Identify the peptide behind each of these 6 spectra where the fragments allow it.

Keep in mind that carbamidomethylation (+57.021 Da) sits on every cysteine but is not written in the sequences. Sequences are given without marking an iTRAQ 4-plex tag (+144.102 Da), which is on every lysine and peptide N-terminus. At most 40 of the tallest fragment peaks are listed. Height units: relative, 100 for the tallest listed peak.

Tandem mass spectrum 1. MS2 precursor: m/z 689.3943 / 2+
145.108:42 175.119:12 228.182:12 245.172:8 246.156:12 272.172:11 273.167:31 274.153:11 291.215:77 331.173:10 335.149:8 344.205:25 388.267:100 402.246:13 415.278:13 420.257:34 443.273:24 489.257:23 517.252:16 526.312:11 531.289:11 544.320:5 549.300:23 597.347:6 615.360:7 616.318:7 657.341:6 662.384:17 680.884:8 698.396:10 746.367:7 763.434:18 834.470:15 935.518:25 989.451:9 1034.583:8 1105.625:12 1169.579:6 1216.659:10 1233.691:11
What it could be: {"QAVDCKPK": 0.60, "none of these": 0.40}
Observed mass: 1376.774 Da
Peak annotations: 291.215 -> y1 | 388.267 -> y2 | 935.518 -> y5 | 1034.583 -> y6 | 1105.625 -> y7 | 273.167 -> b1 | 344.205 -> b2 | 443.273 -> b3 | 245.172 -> a1 | 415.278 -> a3 | 680.884 -> parent-NH3^2 | 145.108 -> cleaved tag

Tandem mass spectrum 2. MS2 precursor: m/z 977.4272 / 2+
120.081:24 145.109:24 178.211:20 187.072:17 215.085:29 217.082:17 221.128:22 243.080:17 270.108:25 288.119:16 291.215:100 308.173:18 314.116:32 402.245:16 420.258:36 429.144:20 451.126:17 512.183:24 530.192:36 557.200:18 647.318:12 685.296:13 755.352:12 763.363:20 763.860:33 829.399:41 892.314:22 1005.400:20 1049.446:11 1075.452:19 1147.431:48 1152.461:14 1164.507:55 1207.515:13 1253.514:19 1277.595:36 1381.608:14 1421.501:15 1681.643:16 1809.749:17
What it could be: unidentified
Observed mass: 1952.840 Da

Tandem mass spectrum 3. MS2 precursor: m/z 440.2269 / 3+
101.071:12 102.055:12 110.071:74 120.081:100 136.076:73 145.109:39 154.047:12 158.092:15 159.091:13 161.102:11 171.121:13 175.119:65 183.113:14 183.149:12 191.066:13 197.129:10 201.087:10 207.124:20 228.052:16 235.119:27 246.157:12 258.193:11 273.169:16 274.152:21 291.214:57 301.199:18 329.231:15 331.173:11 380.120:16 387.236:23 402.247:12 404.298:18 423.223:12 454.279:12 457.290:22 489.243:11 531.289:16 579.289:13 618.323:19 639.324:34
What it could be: no peptide assigned
Observed mass: 1317.659 Da

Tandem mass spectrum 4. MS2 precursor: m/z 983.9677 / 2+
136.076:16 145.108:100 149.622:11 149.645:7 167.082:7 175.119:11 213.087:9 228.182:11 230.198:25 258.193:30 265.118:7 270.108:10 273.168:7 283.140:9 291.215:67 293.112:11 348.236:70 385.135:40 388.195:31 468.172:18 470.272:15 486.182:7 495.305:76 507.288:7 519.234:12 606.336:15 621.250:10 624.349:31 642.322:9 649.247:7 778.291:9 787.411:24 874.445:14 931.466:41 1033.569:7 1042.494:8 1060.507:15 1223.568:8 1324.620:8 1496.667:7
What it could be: no confident match
Observed mass: 1965.921 Da

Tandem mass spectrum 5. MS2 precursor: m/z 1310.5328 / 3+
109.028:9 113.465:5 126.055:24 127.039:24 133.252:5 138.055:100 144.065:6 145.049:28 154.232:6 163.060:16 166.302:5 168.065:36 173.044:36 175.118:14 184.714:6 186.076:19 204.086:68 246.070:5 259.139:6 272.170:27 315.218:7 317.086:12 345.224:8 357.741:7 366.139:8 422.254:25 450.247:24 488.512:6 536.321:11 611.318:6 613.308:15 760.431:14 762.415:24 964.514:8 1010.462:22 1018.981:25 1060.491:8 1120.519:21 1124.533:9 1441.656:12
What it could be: unknown
Observed mass: 3928.577 Da

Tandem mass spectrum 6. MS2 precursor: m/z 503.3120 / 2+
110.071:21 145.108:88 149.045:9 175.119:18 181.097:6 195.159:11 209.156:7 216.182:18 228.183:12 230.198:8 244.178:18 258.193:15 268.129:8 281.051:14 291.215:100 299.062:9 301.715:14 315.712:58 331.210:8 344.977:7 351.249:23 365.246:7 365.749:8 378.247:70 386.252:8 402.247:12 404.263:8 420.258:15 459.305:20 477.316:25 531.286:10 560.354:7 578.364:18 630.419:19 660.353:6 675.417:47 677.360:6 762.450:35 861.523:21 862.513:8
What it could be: {"VSPTVSK": 0.95}
Share of listed intensity explained: 55%
Bond coverage: 6 of 6
Observed mass: 1004.609 Da
Peak annotations: 291.215 -> y1 | 378.247 -> y2 | 477.316 -> y3 | 578.364 -> y4 | 675.417 -> y5 | 762.450 -> y6 | 244.178 -> b1 | 331.210 -> b2 | 459.305 -> y3-H2O | 560.354 -> y4-H2O | 216.182 -> a1 | 145.108 -> cleaved tag

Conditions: Material from Mus musculus was analysed. Sample conditions: material: sperm; itraq mix: Cmtm4 knockout and wild type. Proteins were proteolysed with trypsin. The measurements were made on Q Exactive.